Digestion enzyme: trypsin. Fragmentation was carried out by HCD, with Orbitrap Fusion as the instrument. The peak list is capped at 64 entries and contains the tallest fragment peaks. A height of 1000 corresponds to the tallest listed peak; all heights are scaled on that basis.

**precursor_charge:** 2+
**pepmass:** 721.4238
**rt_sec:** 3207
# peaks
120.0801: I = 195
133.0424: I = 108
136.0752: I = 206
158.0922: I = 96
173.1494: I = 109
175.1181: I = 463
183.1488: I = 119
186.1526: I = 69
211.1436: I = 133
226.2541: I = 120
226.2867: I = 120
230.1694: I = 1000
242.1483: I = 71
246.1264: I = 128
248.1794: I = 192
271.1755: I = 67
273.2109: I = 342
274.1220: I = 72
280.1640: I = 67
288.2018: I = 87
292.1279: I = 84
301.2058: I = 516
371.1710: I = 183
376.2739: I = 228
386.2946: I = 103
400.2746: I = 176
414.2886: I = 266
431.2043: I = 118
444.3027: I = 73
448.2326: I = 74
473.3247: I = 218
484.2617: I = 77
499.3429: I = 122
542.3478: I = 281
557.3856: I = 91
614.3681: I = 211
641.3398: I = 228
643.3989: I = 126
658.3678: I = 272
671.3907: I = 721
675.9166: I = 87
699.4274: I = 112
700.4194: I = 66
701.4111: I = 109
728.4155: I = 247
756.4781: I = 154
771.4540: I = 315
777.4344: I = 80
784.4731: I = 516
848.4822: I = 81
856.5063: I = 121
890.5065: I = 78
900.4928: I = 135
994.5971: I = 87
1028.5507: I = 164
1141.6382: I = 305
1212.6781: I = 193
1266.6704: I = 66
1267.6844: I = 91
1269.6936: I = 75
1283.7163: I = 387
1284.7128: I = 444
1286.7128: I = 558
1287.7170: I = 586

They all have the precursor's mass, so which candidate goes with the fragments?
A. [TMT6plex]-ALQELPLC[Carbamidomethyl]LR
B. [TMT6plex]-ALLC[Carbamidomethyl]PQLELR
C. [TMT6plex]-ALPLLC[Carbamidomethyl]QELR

A fits best. b and y ions with a match: 13 for A, 7 for B and 6 for C.

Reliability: very strong
Fragment assignments:
175.1181 y1
288.2018 y2
448.2326 y3
658.3678 y5
771.4540 y6
900.4928 y7
1028.5507 y8
1141.6382 y9
301.2058 b1
414.2886 b2
542.3478 b3
671.3907 b4
784.4731 b5
158.0922 y1-NH3
271.1755 y2-NH3
431.2043 y3-NH3
641.3398 y5-NH3
273.2109 a1
386.2946 a2
643.3989 a4
756.4781 a5
371.1710 internal PLC[Carbamidomethyl]
133.0424 C(cam) immonium
230.1694 whole tag